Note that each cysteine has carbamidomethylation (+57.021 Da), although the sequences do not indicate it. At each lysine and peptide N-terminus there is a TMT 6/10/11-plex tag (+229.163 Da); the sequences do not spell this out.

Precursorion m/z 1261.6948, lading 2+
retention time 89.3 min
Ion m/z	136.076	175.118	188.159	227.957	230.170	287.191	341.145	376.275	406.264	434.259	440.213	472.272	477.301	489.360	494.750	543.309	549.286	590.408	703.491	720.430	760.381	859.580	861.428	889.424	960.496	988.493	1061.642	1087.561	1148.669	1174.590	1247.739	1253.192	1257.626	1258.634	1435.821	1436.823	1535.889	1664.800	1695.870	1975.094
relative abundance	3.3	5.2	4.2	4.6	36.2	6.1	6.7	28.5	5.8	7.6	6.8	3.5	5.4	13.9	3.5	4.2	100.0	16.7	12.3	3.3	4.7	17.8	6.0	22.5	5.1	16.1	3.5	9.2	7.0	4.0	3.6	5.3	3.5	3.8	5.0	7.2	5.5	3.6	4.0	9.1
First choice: GFDPNEVVSTVSSDGVLTLK 99%
Monoisotopic mass: 2521.3681 Da
Precursor mass error: +2.7 ppm
Share of listed intensity explained: 85%
Protein's organism: Drosophila melanogaster
Residues the ladder does not order: P4-N5, S13-D14, G15-V16
Identified fragments:
- 549.286: b3
- 230.170: cleaved tag
- 376.275: y1
- 889.424: b6
- 859.580: y6
- 590.408: y3
- 988.493: b7
- 489.360: y2
- 703.491: y4
- 1087.561: b8
- 434.259: b2
- 1436.823: y12 M+1
- 1148.669: y9
- 440.213: int(PNEV)
- 341.145: int(PNE)
- 287.191: b1
- 861.428: a6
- 406.264: a2
- 960.496: a7
- 1435.821: y12
- 760.381: b5
- 1174.590: b9
- 1258.634: b10-H2O M+1
- 1247.739: y10
- 1061.642: y8
- 1257.626: b10-H2O

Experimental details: Biological source: Drosophila melanogaster. Sample conditions: material: embryos; time: 18-24 h after egg laying; extract: anti-HA immunoprecipitation; mixed conditions: BRWD3-HA IP and Oregon-R control IP, 3 replicates each. Protease: trypsin. MS instrument: Orbitrap Fusion | fragmentation: HCD.